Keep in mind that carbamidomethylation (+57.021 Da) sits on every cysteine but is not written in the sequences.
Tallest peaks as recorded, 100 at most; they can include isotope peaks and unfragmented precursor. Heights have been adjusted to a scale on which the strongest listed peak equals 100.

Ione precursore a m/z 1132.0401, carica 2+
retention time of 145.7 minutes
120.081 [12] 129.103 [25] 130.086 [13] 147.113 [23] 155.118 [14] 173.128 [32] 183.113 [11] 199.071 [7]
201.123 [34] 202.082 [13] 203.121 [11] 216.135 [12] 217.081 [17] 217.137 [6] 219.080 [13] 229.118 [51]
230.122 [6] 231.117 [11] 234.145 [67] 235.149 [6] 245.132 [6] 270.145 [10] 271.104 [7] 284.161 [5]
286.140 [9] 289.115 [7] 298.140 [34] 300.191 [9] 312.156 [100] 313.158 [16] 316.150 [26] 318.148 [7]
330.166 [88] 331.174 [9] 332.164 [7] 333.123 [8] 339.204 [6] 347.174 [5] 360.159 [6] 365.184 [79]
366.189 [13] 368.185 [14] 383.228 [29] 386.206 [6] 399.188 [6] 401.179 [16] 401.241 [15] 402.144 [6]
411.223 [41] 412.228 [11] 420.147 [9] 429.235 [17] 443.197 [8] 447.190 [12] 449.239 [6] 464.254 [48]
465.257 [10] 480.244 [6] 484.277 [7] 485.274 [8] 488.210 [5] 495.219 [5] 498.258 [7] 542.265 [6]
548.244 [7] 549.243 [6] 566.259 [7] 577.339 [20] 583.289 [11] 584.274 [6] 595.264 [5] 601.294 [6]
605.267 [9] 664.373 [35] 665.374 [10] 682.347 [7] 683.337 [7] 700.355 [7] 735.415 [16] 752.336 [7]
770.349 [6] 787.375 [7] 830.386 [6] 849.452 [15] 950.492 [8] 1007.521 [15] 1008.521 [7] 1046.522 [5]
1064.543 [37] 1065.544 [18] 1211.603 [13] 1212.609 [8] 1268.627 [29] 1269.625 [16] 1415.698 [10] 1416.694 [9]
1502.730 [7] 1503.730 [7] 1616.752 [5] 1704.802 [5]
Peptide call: LDTVMSNSFGFGGTNASLVMSK
Match probability: 0.99
Monoisotopic mass: 2262.0661 Da; Error: -0.2 ppm; Explained intensity: 77%; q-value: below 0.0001; Observed mass: 2262.066 Da; Order not fixed by the main ion series: L1-D2, M5-S6
Annotated peaks:
F immonium	120.081
y1-H2O	129.103
y1-NH3	130.086
y1	147.113
internal-DT-H2O	199.071
a2	201.123
internal-SN	202.082
internal-VM-CO	203.121
y2-H2O	216.135
internal-DT	217.081
internal-MS	219.080
b2	229.118
b2 iso1	230.122
internal-VM	231.117
y2	234.145
y2 iso1	235.149
internal-SNS-H2O	271.104
internal-SNS	289.115
internal-DTV-H2O	298.140
internal-SLV	300.191
b3-H2O	312.156
b3-H2O iso1	313.158
internal-DTV	316.150
internal-VMS	318.148
b3	330.166
internal-TVM	332.164
internal-MSN	333.123
y3-H2O	347.174
y3	365.184
y3 iso1	366.189
internal-NASL	386.206
a4	401.241
b4-H2O	411.223
b4-H2O iso1	412.228
b4	429.235
internal-DTVM	447.190
y4	464.254
y4 iso1	465.257
b5-H2O	542.265
y5	577.339
y6	664.373
y6 iso1	665.374
y7	735.415
b8-H2O	830.386
y8	849.452
y9	950.492
y10	1007.521
y10 iso1	1008.521
y11-H2O	1046.522
y11	1064.543
y11 iso1	1065.544
y12	1211.603
y12 iso1	1212.609
y13	1268.627
y13 iso1	1269.625
y14	1415.698
y14 iso1	1416.694
y15	1502.730
y15 iso1	1503.730
y16	1616.752

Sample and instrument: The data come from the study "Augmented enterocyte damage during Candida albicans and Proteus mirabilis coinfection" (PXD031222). Species listed for the study: Candida albicans and Proteus mirabilis HI4320. Recorded for this sample: strain: HI4320; medium: KBM cell culture medium; treatment: none (unconditioned medium); time: 5 h. The proteins underwent trypsin digestion. Which instrument? Q Exactive HF.